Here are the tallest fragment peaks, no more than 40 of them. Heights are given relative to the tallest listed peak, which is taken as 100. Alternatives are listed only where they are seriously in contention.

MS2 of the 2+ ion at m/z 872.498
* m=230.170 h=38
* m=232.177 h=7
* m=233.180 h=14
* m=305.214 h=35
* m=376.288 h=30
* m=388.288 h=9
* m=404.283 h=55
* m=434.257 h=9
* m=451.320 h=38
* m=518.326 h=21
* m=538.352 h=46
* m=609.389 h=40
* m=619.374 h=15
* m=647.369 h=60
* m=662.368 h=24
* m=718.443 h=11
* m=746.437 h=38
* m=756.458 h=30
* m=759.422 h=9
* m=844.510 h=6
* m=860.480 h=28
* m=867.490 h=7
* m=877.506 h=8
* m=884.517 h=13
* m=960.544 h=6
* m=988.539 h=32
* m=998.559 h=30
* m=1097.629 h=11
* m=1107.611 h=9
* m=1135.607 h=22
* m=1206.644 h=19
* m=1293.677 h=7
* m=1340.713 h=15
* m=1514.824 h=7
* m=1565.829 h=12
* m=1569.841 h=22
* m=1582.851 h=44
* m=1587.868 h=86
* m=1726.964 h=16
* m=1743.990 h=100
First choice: [+304.2071]-VNEVNQFASK[+304.2071] (99%)
Mods: a TMTpro tag on the N-terminus and a TMTpro tag on K10
Calculated monoisotopic mass: 1742.9812 Da
Share of listed intensity explained: 70%
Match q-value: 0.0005
Order not fixed by the main ion series: none
Fragment ions:
  451.320 y1
  538.352 y2
  609.389 y3
  756.458 y4
  884.517 y5
  998.559 y6
  1097.629 y7
  1340.713 y9
  404.283 b1
  518.326 b2
  647.369 b3
  746.437 b4
  860.480 b5
  988.539 b6
  1135.607 b7
  1206.644 b8
  1293.677 b9
  867.490 y5-NH3
  376.288 a1
  619.374 a3
  718.443 a4
  960.544 a6
  1107.611 a7
  1743.990 parent
  305.214 cleaved tag

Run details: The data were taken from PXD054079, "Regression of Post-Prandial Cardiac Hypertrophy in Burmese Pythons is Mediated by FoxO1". The sample comes from Python bivittatus. The sample: material: heart ventricle tissue; mixed: pooled feeding timepoints (TMT multiplex). The digest was prepared with trypsin. Measurements were performed with Q Exactive HF-X as the instrument. Fragments with a clear isotope pattern were recalculated as singly charged ions.